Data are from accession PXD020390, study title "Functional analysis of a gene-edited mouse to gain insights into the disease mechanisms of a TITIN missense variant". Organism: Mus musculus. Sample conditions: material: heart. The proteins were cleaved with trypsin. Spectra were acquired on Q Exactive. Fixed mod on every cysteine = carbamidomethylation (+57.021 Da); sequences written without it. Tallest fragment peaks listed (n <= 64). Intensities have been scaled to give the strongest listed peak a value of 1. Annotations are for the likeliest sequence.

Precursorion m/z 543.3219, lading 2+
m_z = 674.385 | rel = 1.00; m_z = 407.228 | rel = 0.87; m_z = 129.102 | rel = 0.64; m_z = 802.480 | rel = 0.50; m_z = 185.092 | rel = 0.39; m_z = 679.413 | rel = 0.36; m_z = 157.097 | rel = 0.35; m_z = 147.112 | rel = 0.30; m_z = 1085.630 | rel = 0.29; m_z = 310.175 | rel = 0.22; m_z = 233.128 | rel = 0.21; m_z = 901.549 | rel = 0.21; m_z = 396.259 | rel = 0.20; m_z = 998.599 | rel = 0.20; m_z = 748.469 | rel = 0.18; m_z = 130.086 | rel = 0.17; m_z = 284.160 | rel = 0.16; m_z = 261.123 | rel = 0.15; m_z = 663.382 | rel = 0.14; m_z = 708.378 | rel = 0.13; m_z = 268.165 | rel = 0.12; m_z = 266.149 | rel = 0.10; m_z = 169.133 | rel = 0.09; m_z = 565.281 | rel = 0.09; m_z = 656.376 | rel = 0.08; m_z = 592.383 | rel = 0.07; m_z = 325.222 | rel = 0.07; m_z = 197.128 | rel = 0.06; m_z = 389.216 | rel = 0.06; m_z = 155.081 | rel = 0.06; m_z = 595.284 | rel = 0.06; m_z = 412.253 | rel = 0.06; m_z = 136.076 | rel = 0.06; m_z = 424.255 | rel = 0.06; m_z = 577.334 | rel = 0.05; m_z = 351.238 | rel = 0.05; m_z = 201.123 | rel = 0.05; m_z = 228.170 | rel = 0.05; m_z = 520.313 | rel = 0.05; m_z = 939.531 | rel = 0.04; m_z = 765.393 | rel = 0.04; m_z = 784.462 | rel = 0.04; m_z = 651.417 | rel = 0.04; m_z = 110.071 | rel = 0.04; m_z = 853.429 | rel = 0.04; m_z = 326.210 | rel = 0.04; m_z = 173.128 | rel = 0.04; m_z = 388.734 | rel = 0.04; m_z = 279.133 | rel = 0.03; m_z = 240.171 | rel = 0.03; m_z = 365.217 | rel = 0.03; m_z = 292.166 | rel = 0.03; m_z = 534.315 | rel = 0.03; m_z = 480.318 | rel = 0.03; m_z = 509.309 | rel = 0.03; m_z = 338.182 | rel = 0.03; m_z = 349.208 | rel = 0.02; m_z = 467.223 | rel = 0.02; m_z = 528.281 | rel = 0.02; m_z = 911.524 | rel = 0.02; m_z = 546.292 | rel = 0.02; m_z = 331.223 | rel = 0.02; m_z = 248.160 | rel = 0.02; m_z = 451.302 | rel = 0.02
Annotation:
- y1-H2O, 129.102
- y1-NH3, 130.086
- imm Y, 136.076
- y1, 147.112
- int. PG, 155.081
- a2, 157.097
- int. PV-CO, 169.133
- b2, 185.092
- int. PV, 197.128
- int. VK, 228.170
- int. PY-CO, 233.128
- int. PY, 261.123
- b3-H2O, 266.149
- int. PGI, 268.165
- b3, 284.160
- y2-H2O, 292.166
- y2, 310.175
- int. PVK, 325.222
- int. PGIP, 365.217
- b8^2+, 388.734
- y3-H2O, 389.216
- int. KPGI, 396.259
- y3, 407.228
- b4, 412.253
- b5, 509.309
- y4, 520.313
- int. PGIPY, 528.281
- prec-H2O^2+, 534.315
- y5, 577.334
- int. PVKPGI, 592.383
- a7, 651.417
- y6, 674.385
- b7, 679.413
- y7, 802.480
- y8, 901.549
- b9, 939.531
- y9, 998.599
- prec, 1085.630
Putative peptide: SPVKPGIPYK [99%]
Modified residues: none; Elemental formula: C52H84N12O13; Theoretical neutral mass: 1084.6281 Da; Share of listed intensity explained: 84%; Neutral mass: 1084.629 Da